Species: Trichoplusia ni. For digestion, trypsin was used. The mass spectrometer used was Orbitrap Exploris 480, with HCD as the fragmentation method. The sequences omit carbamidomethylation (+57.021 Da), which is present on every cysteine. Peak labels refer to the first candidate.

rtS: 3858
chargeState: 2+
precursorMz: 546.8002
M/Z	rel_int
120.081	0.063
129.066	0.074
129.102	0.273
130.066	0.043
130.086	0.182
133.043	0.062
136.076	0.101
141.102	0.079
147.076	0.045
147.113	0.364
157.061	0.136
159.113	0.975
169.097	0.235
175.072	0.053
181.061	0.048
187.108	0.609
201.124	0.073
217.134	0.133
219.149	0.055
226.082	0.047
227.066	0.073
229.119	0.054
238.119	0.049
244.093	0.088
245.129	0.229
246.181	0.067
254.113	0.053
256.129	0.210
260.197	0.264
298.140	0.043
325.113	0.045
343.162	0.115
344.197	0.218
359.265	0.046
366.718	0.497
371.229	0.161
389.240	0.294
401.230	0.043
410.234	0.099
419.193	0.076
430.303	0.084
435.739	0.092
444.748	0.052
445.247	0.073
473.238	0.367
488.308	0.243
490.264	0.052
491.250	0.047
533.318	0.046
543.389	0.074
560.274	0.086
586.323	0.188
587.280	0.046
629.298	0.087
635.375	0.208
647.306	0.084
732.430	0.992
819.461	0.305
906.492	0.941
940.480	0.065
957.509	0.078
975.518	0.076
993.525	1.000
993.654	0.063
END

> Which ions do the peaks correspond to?
y1 +K at 147.11 | y2 +L at 260.20 | y3 +E at 389.24 | y4 +V at 488.31 | y5 +F at 635.38 | y6 +P at 732.43 | y6(2+) at 366.72 | y7 +S at 819.46 | y7(2+) at 410.23 | y8 +S at 906.49 | y9 +S at 993.53 | b2 +VS at 187.11 | y1-H2O at 129.10 | y1-NH3 at 130.09 | y3-H2O at 371.23 | y7-H2O(2+) at 401.23 | y8-H2O(2+) at 444.75 | y9-H2O at 975.52 | b2-H2O at 169.10 | b3-H2O at 256.13 | b4-H2O at 343.16 | b6-H2O at 587.28 | a2 at 159.11 | internal SS-CO at 147.08 | internal SS-H2O at 157.06 | internal SS at 175.07 | internal VE-CO at 201.12 | internal PF-CO at 217.13 | internal VE at 229.12 | internal PF at 245.13 | internal PFV at 344.20 | internal SSPF at 419.19 | internal PFVE at 473.24 | internal PFVEL at 586.32 | F immonium at 120.08

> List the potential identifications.
VSSSPFVELK [0.99]